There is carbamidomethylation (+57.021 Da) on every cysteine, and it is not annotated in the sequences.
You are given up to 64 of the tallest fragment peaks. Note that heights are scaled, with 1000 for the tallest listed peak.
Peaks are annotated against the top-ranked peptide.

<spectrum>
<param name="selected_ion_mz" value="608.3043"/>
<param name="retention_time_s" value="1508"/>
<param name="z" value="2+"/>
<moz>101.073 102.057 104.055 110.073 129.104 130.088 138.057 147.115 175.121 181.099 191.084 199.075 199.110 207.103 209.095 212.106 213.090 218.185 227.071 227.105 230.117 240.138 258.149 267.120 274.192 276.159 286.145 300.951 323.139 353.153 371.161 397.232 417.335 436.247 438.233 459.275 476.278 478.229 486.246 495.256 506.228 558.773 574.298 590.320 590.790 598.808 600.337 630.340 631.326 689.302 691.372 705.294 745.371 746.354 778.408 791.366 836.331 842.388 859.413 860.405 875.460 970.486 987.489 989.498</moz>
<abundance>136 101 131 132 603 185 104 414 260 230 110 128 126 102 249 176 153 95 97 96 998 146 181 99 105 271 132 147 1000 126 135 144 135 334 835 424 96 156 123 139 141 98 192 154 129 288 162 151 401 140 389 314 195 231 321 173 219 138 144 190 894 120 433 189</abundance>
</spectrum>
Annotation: 323.14 [b3-H2O] | 875.46 [y8] | 438.23 [y8^2] | 129.10 [y1-H2O] | 147.12 [y1] | 691.37 [y6] | 778.41 [y7] | 276.16 [y2] | 209.10 [b2-H2O] | 989.50 [y9] | 130.09 [y1-NH3] | 258.15 [y2-H2O] | 590.32 [y5] | 495.26 [y9^2] | 286.15 [int. PST] | 199.11 [a2] | 486.25 [y9-H2O^2] | 102.06 [a1] | 227.11 [b2] | 476.28 [y4]
Peptide: EPNPSTNTVEK
Probability: 99%
Modifications: none | Elemental formula: C50H82N14O21 | Calculated monoisotopic mass: 1214.5779 Da | Mass error: +13.3 ppm | From protein: Aldehyde-alcohol dehydrogenase (adhE, A0AAW9JXB7) | Measured neutral mass: 1214.594 Da

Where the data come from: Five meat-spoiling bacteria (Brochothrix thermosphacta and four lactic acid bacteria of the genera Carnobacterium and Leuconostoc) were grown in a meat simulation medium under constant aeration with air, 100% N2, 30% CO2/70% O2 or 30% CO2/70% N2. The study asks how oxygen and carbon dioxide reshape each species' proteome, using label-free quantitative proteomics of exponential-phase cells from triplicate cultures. Conditions of this sample: material: bacterial cells; medium: meat simulation medium; time: exponential growth phase. The protein sample was treated with trypsin for digestion. The instrument was Q Exactive HF-X, and the fragmentation method was HCD.